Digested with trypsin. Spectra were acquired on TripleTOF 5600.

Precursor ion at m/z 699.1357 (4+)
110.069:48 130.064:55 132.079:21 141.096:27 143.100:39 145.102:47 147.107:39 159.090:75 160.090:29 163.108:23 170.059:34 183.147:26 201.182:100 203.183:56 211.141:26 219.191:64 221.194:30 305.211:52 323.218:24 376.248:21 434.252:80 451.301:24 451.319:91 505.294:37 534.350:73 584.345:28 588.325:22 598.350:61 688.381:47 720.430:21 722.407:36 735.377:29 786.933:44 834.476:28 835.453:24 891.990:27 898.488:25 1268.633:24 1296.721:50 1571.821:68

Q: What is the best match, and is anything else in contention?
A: [+304.2054]-EATEK[+304.2054]EFEPLLNWM[+15.9949]K[+304.2054] - very high

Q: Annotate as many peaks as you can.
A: 451.319 -> y1, 434.252 -> b1, 159.090 -> imm(W), 598.350 -> y2, 305.211 -> intact tag, 1296.721 -> b6, 786.933 -> b8++, 505.294 -> b2, 722.407 -> b7++, 735.377 -> b4, 584.345 -> b5++, 834.476 -> y4-CH4SO, 891.990 -> b10++, 898.488 -> y4, 835.453 -> b9++, 588.325 -> b3-H2O, 720.430 -> y3-CH4SO

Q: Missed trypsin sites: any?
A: 1 found, after K5.